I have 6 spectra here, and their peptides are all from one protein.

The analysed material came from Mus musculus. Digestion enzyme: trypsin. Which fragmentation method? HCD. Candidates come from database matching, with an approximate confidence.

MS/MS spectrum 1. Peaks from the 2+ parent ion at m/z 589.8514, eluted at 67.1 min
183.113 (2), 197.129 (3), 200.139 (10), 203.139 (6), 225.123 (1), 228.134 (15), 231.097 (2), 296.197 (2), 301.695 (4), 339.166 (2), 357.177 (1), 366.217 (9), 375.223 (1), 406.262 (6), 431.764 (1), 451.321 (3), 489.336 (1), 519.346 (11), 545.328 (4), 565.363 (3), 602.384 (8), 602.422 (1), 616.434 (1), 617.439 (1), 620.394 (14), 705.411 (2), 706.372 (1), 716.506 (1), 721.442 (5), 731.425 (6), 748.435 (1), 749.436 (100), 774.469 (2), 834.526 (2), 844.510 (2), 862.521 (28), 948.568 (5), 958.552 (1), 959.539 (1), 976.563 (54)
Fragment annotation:
b4: 749.436
b6: 976.563
b5: 862.521
int IN: 228.134
b3: 620.394
b2: 519.346
int IN-CO: 200.139
b3-H2O: 602.384
b4-H2O: 731.425
y2: 203.139
b1: 406.262
a4: 721.442
a6: 948.568
a5: 834.526
int EIN-H2O: 339.166
b5-H2O: 844.510
int TE: 231.097
b6-H2O: 958.552
b6-NH3: 959.539
int EIN: 357.177
Leading candidate: [+304.2071]-TLTEINIA
Match confidence: confident

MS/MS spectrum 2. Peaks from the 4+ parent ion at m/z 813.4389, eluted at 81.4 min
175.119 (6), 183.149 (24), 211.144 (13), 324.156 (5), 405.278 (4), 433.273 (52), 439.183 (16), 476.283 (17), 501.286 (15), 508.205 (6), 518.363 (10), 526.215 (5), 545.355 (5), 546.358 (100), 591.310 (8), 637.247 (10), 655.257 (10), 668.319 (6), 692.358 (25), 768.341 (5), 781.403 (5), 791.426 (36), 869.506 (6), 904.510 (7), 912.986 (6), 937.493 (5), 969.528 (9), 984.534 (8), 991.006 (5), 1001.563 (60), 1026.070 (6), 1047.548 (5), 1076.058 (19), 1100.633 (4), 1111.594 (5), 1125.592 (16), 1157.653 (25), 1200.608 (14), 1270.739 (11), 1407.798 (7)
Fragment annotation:
b2: 546.358
y9: 1001.563
b1: 433.273
y7: 791.426
y11: 1157.653
y6: 692.358
int IP-CO: 183.149
b17 2+: 1076.058
y4: 476.283
b18 2+: 1125.592
int PPED: 439.183
y9 2+: 501.286
b8: 1200.608
int IP: 211.144
y12: 1270.739
a2: 518.363
int PPEDSE: 655.257
y18 2+: 969.528
b6: 984.534
y5: 591.310
y13: 1407.798
y8: 904.510
y17 2+: 912.986
y1: 175.119
y19 2+: 1026.070
b5: 869.506
b16 2+: 1047.548
int PPE: 324.156
b15 2+: 991.006
int PPEDS: 526.215
y10: 1100.633
a1: 405.278
Leading candidate: [+304.2071]-QIPPEDSEIITNMAHLGVPIVTDSTLR
Match confidence: confident

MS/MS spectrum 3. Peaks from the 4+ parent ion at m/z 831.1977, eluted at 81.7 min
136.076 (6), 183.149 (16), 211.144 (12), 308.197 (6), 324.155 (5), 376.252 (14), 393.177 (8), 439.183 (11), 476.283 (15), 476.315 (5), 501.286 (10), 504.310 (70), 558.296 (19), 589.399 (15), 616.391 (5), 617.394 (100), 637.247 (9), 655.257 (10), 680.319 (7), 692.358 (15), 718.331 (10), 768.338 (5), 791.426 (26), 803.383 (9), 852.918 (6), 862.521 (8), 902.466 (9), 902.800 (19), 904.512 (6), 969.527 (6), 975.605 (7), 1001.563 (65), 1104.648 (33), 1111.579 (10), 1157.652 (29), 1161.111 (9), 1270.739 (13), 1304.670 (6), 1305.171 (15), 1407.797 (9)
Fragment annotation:
b3: 617.394
b2: 504.310
y9: 1001.563
y11: 1157.652
y7: 791.426
y25 3+ isotope: 902.800
int IP-CO: 183.149
y24 2+ isotope: 1305.171
y6: 692.358
y4: 476.283
a3: 589.399
b1: 376.252
y12: 1270.739
int IP: 211.144
int PPED: 439.183
b18 2+: 1111.579
y9 2+: 501.286
int PPEDSE: 655.257
y25 3+: 902.466
y13: 1407.797
b19 2+: 1161.111
int IPP: 308.197
y18 2+: 969.527
y8: 904.512
y24 2+: 1304.670
a2: 476.315
int PPE: 324.155
Leading candidate: [+304.2071]-AQIPPEDSEIITNMAHLGVPIVTDSTLR
Match confidence: confident

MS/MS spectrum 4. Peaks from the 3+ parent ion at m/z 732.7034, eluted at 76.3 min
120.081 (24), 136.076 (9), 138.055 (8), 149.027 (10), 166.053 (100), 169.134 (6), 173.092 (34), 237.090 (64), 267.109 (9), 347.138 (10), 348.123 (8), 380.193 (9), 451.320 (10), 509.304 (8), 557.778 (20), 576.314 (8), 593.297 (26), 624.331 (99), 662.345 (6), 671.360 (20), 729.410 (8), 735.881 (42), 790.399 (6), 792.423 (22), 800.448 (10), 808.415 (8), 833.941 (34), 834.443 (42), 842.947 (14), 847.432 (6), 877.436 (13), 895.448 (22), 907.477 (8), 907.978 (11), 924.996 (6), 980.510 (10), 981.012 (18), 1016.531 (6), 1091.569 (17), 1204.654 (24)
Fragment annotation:
y1: 166.053
b3: 624.331
y2: 237.090
b13-H2O 2+ isotope: 834.443
b11 2+: 735.881
b13-H2O 2+: 833.941
y2-CH4SO: 173.092
imm F: 120.081
b9: 1204.654
b6: 895.448
b12 2+: 792.423
b10 2+: 671.360
b15 2+ isotope: 981.012
b8: 1091.569
b13 2+: 842.947
b6-H2O: 877.436
b14-H2O 2+ isotope: 907.978
b15 2+: 980.510
y3-H2O: 347.138
int HE: 267.109
int LHE: 380.193
b5: 808.415
int PVLHE: 576.314
b14-H2O 2+: 907.477
y3-NH3: 348.123
b2: 509.304
b5-H2O: 790.399
Leading candidate: [+304.2071]-GFDPSSPVLHELTFQAM[+15.9949]
Match confidence: confident

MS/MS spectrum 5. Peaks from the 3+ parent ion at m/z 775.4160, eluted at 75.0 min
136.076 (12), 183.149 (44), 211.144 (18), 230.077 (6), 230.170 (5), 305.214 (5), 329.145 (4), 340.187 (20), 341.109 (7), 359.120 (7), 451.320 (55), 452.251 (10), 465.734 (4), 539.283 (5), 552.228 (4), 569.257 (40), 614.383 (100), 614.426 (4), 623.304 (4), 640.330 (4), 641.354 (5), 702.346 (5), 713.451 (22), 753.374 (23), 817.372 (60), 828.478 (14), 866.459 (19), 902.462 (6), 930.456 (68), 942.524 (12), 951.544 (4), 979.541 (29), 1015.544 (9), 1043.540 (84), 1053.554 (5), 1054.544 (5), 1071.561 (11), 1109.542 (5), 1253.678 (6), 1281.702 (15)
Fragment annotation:
y2: 614.383
b6: 1043.540
b5: 930.456
b4: 817.372
y1: 451.320
int LP-CO: 183.149
int PIEND: 569.257
b6-CH4SO: 979.541
b4-CH4SO: 753.374
y3: 713.451
int PIE: 340.187
b5-CH4SO: 866.459
int LP: 211.144
y8: 1281.702
y4: 828.478
imm Y: 136.076
y5: 942.524
y6: 1071.561
b1: 452.251
a6: 1015.544
int END: 359.120
int END-H2O: 341.109
a5: 902.462
int ND: 230.077
b8: 1253.678
b2: 539.283
y6-NH3: 1054.544
tag ion: 305.214
y8 2+: 641.354
b3: 702.346
y6-H2O: 1053.554
int NDV: 329.145
Leading candidate: [+304.2071]-M[+15.9949]SYDLLPIENDVYK[+304.2071]
Match confidence: confident

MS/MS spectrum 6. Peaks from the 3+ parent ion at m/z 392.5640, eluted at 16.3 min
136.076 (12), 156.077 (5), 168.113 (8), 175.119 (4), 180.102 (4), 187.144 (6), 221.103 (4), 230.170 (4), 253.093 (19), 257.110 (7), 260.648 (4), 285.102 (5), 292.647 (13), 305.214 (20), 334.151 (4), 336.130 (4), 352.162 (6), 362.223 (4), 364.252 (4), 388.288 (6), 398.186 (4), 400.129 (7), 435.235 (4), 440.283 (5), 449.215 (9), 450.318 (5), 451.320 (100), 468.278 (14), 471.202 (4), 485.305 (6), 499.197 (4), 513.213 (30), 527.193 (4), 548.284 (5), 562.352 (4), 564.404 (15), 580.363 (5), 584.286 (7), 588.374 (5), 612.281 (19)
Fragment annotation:
y1: 451.320
b4: 513.213
tag ion: 305.214
int HD: 253.093
b5: 612.281
y2: 564.404
b4-CH4SO: 449.215
b4 2+: 257.110
a5: 584.286
int M[+15.9949]HD: 400.129
int HDV: 352.162
b5-CH4SO: 548.284
int M[+15.9949]H: 285.102
int M[+15.9949]HDV: 499.197
b3: 398.186
Leading candidate: IM[+15.9949]HDVIK[+304.2071]
Match confidence: probable
Lower-ranked matches: IMH[+15.9949]DVIK[+304.2071] - unlikely
The site of the modification is ambiguous.

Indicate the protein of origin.
Syntaxin-binding protein 1 (Stxbp1, O08599).

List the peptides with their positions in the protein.
IMHDVIK (14-20), TLTEINIA (129-136), GFDPSSPVLHELTFQAM (236-252), MSYDLLPIENDVYK (252-265), AQIPPEDSEIITNMAHLGVPIVTDSTLR (430-457), QIPPEDSEIITNMAHLGVPIVTDSTLR (431-457).

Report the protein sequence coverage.
Residues covered: 73; residues in the protein: 594; coverage: 12%.